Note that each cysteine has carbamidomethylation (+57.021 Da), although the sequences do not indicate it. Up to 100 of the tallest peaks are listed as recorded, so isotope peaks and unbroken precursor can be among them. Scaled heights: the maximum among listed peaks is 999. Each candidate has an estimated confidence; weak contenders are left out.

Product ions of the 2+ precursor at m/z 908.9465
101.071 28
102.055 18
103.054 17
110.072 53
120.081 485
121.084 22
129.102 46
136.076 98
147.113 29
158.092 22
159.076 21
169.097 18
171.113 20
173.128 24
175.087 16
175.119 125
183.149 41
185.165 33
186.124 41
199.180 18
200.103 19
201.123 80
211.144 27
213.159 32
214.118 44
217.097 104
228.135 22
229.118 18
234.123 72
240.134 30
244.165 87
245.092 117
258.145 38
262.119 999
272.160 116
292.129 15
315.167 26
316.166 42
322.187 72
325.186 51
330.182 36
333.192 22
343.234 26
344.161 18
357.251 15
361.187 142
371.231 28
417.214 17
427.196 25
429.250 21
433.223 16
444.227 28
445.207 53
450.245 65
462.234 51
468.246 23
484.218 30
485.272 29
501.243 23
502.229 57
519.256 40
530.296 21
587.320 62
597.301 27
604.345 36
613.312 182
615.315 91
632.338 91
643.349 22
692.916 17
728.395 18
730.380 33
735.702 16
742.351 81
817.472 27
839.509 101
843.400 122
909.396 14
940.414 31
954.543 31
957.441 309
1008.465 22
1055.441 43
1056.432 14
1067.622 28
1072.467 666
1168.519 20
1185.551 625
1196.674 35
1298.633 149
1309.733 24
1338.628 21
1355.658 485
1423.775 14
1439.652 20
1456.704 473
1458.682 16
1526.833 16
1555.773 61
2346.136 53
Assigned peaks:
- 262.119: b2
- 1072.467: y8
- 1185.551: y9
- 1355.658: y11
- 120.081: Imm-F
- 1456.704: y12
- 957.441: y7
- 613.312: y4
- 1298.633: y10
- 361.187: b3
- 175.119: y1
- 843.400: y6
- 245.092: b2-NH3
- 272.160: int TGL
- 136.076: Imm-Y
- 632.338: b6
- 615.315: b6-NH3
- 742.351: y5
- 201.123: int VT
- 234.123: a2
- 322.187: y2
- 450.245: y3
- 1555.773: y13
- 502.229: b5-NH3
- 445.207: b4-NH3
- 462.234: b4
- 214.118: int NV
- 1055.441: y8-NH3
- 186.124: int NV-CO
- 519.256: b5
- 258.145: int VTG
- 604.345: a6
- 940.414: y7-NH3
- 240.134: int VTG-H2O
- 444.227: b4-H2O
- 371.231: int VTGL
- 101.071: Imm-Q
- 315.167: int NVT
- 173.128: int VT-CO
- 501.243: b5-H2O
- 121.084: Imm-F 13C
- 158.092: y1-NH3
- 333.192: a3
- 1338.628: y11-NH3
- 159.076: int TG
- 1168.519: y9-NH3
- 171.113: int GL
- 102.055: Imm-E
- 344.161: b3-NH3
- 728.395: b7-NH3
- 229.118: int ID
- 433.223: y3-NH3
- 292.129: int YQ
Peptide: FNVTGLIDNTEYQFR
ID confidence: high, 99%
Elemental formula: C82H121N21O26
Monoisotopic mass: 1815.8792 Da
Error: -0.4 ppm
Bonds covered: 13 of 14
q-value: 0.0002
From protein: Titin isoform X1 (ttn.2, A0AC58GHF7)
Protein positions: 18348-18362
Species: Danio rerio
Stretches of unproven order: F1-N2

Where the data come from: Derived from Danio rerio. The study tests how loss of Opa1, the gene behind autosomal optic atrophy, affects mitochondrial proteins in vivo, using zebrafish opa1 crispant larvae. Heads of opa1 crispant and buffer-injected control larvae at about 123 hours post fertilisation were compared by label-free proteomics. Recorded for this sample: material: larval heads. enzyme=trypsin. Mass spectrometer: Q Exactive. Fragments with a clear isotope pattern were recalculated as singly charged ions.